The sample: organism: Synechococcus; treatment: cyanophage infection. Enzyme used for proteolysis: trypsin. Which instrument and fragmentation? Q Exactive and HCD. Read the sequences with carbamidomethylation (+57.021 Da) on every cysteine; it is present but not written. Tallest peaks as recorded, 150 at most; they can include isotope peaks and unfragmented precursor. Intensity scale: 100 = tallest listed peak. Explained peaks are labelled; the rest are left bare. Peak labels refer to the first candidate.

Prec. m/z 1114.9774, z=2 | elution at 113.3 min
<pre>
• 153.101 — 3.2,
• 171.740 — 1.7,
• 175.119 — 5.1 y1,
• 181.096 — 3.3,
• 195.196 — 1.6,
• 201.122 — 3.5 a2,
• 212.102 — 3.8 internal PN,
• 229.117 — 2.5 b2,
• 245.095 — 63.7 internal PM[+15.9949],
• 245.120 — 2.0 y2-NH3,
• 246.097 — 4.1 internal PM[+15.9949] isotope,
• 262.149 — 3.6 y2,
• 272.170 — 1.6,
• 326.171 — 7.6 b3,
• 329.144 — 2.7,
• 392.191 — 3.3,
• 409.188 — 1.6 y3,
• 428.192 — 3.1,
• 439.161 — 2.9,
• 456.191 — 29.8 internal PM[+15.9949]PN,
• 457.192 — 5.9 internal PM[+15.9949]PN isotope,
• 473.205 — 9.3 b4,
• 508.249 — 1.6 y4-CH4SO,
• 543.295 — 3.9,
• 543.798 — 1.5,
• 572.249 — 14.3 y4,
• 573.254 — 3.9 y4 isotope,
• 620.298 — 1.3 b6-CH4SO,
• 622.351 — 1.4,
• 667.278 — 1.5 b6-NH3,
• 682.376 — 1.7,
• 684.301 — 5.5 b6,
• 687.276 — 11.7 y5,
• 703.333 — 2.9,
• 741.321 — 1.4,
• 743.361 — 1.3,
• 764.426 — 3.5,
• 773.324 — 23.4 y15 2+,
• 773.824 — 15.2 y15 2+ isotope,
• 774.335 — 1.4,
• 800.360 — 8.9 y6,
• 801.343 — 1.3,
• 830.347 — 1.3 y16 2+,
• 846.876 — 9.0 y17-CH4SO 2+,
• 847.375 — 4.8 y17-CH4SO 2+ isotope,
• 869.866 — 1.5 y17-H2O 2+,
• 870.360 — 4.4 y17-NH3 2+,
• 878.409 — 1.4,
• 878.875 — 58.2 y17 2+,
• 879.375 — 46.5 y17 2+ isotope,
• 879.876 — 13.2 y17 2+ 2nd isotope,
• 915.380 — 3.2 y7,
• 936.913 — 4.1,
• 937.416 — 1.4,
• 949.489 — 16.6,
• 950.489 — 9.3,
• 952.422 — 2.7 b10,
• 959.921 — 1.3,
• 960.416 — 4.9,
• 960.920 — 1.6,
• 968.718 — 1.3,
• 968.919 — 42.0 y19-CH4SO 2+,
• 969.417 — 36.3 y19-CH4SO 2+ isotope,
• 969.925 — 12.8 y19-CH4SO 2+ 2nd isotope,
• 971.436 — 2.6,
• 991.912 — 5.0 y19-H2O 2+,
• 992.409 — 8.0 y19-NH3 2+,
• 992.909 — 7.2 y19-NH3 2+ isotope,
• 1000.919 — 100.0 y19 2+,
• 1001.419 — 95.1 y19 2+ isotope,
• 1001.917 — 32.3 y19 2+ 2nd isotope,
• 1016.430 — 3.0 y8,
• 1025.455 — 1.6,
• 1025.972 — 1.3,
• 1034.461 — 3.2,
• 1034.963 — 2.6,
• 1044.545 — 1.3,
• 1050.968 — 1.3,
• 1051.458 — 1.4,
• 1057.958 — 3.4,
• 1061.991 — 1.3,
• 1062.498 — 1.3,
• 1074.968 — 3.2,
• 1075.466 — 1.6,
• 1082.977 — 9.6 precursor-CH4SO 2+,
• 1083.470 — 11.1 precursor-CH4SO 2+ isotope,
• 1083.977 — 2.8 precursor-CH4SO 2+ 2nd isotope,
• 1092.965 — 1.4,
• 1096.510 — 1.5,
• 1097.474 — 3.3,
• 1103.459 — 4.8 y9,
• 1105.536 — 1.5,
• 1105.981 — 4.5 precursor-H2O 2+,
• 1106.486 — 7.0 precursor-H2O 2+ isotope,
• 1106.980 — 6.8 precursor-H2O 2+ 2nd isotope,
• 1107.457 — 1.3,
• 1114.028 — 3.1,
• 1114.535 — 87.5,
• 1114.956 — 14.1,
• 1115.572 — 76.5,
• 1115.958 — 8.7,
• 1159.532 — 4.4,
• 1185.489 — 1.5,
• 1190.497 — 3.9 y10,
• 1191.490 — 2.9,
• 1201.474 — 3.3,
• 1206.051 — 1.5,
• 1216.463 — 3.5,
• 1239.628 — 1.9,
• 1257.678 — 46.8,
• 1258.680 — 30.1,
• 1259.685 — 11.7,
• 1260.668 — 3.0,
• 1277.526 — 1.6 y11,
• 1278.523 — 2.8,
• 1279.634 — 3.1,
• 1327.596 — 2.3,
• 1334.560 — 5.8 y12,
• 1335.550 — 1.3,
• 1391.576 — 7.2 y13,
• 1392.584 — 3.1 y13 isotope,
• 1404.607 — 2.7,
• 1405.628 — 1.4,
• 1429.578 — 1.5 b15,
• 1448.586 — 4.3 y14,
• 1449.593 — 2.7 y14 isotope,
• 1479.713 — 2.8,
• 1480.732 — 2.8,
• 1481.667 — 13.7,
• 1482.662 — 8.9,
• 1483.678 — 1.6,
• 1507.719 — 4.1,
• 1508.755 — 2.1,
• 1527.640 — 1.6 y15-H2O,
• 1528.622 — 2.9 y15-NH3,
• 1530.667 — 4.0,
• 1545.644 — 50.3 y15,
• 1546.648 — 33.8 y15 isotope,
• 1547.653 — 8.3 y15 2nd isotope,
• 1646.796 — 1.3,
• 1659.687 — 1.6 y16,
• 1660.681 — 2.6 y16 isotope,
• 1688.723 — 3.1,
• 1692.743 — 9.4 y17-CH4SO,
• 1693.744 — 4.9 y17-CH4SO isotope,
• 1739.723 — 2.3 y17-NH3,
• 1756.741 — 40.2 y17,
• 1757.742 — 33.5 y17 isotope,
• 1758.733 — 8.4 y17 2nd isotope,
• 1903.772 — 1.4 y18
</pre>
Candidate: DLPM[+15.9949]PNPGGGSSSTDIDYM[+15.9949]SR (99%)
Modifications: oxidation on M4 and oxidation on M19; Chemical formula: C90H141N25O37S2; Theoretical neutral mass: 2227.9362 Da; Matched intensity: 67%; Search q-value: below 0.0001; Order not shown by the fragments: D1-L2